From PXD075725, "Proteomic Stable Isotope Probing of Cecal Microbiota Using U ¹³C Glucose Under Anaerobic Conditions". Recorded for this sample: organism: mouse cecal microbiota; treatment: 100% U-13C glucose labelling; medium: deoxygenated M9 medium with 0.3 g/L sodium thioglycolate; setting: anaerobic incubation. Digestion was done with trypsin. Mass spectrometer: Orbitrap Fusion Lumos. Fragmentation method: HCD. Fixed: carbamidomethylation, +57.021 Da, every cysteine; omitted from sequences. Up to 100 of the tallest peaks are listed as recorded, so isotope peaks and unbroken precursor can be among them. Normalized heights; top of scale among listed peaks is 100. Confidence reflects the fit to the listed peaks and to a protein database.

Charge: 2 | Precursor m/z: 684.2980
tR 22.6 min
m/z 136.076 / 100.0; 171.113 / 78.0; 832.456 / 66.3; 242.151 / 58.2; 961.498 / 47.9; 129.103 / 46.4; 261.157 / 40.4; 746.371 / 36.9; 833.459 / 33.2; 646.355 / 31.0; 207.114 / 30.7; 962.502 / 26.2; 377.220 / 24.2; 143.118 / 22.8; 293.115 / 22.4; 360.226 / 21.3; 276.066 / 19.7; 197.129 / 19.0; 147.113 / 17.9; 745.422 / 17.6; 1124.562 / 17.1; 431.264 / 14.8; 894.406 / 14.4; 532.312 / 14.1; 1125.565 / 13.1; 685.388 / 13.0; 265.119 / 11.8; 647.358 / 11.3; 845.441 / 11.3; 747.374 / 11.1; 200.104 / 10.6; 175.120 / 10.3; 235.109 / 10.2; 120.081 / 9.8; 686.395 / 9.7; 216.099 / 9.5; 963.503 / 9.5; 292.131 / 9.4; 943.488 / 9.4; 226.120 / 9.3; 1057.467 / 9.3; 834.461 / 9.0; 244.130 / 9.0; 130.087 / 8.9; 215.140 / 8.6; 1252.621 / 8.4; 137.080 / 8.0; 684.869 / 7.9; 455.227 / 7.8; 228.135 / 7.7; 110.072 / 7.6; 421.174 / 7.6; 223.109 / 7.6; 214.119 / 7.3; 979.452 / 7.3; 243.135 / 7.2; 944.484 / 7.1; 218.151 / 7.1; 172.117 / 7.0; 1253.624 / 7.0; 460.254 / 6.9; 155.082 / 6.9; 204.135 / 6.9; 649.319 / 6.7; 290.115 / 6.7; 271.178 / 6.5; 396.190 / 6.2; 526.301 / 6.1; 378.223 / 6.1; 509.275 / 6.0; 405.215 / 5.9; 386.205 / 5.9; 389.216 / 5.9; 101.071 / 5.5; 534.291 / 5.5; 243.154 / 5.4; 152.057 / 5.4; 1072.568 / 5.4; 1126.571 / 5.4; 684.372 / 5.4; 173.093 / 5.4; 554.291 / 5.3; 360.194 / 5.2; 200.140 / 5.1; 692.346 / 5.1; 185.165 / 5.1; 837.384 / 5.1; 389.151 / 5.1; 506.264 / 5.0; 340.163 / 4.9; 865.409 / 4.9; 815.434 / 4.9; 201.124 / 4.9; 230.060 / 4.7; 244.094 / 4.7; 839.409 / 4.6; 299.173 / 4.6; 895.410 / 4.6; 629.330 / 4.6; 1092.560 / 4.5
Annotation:
- y1 +K, 147.113
- y2 +G, 204.135
- y4 +AN, 389.216
- y5 +A, 460.254
- y8 +EEF, 865.409
- y9 +N, 979.452
- b2 +CD, 276.066
- b3 +I, 389.151
- y1-H2O, 129.103
- y1-NH3, 130.087
- immonium F, 120.081
Match: CDINEEFAANGK
Confidence: 0.90
Competing matches: -
PTMs: only the fixed ones
Elemental formula: C56H86N16O22S
Theoretical neutral mass: 1366.5823 Da
Error: -0.6 ppm
Share of listed intensity explained: 10%
Backbone bonds with an ion: 7 of 11
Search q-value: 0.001
Measured neutral mass: 1366.581 Da
Order not fixed by the main ion series: C1-D2, E5-F7, A9-N10